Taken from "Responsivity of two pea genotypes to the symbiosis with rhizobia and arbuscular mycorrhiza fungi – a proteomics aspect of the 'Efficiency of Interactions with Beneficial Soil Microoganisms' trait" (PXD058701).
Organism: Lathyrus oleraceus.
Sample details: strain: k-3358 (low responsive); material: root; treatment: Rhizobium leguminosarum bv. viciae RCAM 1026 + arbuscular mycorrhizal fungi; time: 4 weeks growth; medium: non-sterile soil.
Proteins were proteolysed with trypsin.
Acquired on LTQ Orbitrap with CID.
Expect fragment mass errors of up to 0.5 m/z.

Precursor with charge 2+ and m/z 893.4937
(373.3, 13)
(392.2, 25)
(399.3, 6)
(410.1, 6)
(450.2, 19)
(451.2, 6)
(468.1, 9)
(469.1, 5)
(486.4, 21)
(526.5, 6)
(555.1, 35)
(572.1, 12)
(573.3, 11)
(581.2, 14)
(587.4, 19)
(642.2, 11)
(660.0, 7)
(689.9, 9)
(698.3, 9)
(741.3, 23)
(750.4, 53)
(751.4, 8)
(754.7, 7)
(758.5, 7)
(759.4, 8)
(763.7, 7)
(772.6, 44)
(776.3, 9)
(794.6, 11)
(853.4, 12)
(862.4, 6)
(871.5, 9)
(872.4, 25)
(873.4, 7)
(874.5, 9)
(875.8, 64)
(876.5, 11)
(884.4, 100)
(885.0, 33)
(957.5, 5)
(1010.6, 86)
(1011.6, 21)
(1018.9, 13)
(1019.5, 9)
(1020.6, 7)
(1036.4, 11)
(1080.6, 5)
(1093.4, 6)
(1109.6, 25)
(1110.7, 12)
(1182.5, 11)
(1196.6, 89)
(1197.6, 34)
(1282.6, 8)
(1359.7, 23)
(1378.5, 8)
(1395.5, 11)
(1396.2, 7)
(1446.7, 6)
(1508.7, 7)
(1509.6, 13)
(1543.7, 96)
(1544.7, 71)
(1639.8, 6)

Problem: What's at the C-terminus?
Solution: K, that is, lysine.

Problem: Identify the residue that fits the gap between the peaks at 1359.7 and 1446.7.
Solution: The gap equals 87.0 and corresponds to serine (S), which has a residue mass of 87.0.

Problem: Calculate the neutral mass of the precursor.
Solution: 1784.973 Da, the result of (m/z minus 1.00728) times 2.

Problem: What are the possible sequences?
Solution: QNPSYSVLFYTIILK 99%

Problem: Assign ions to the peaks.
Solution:
- 884.4: parent-H2O^2+
- 1543.7: y13
- 1196.6: y10
- 1010.6: y8
- 1544.7: y13 isotope
- 750.4: y6
- 772.6: y13^2+
- 555.1: y9^2+
- 1197.6: y10 isotope
- 872.4: b8-NH3
- 1109.6: y9
- 1359.7: y11
- 486.4: y4
- 1011.6: y8 isotope
- 587.4: y5
- 373.3: y3
- 572.1: b5-H2O
- 1110.7: y9 isotope
- 1036.4: b9
- 1182.5: b10-NH3
- 776.3: b7
- 871.5: b8-H2O
- 1019.5: b9-NH3
- 1282.6: b11-H2O
- 751.4: y6 isotope
- 873.4: b8-NH3 isotope
- 1508.7: b13-H2O
- 399.3: a4
- 1446.7: y12
- 410.1: b4-NH3

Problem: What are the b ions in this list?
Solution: b7 and b9.